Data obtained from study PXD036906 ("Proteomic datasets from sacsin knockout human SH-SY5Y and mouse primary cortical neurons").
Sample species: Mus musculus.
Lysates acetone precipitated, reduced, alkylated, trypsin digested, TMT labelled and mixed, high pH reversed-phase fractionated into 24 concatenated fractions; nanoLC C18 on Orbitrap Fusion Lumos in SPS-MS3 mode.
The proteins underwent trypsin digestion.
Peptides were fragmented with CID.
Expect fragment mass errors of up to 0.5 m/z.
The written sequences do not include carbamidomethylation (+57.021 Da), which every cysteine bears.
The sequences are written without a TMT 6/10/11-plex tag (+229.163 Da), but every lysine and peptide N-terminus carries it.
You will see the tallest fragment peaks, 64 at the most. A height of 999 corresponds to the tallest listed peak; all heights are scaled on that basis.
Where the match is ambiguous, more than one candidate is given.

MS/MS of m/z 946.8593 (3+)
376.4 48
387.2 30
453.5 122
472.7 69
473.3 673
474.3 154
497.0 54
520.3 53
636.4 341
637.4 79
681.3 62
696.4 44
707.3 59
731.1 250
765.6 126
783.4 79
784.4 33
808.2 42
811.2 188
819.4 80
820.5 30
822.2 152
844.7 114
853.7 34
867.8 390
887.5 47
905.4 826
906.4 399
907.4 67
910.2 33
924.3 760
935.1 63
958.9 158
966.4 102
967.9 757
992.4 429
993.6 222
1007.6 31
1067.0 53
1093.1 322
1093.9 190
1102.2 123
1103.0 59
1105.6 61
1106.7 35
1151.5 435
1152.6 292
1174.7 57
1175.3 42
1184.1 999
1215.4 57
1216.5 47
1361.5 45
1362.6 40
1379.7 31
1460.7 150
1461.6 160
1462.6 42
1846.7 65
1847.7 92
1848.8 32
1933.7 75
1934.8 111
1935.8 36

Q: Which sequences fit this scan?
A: NFTNLFGQPLVCLLSPTAYPK, confident, 99%

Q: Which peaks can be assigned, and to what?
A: y1 = 376.4 | y2 = 473.3 | y3 = 636.4 | y4 = 707.3 | y5 = 808.2 | y6 = 905.4 | y6(2+) = 453.5 | y7 = 992.4 | y8 = 1105.6 | y13(2+) = 844.7 | b5 = 819.4 | b6 = 966.4 | b8 = 1151.5 | b10 = 1361.5 | b11 = 1460.7 | b11(2+) = 731.1 | b12(2+) = 811.2 | b13(2+) = 867.8 | b14 = 1846.7 | b14(2+) = 924.3 | b15(2+) = 967.9 | b18(2+) = 1102.2 | b19(2+) = 1184.1 | y6-H2O = 887.5 | b18-H2O(2+) = 1093.1 | b15-H2O(2+) or b15-NH3(2+) = 958.9 | y2 M+1 = 474.3 | y3 M+1 = 637.4 | b5 M+1 = 820.5 | y6 M+1 = 906.4 | y7 M+1 = 993.6 | y8 M+1 = 1106.7 | b8 M+1 = 1152.6 | b10 M+1 = 1362.6 | b11 M+1 = 1461.6 | b14 M+1 = 1847.7

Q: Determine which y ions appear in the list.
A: y1, y2, y3, y4, y5, y6, y7, y8 and y13.

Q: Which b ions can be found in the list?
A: b5, b6, b8, b10, b11, b12, b13, b14, b15, b18 and b19.

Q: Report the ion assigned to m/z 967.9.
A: You are looking at b15(2+) at m/z 967.9, which corresponds to the first 15 residues (NFTNLFGQPLVCLLS), charge 2+.

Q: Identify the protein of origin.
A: Protein SCAI (Scai, Q8C8N2), residues 443 to 463.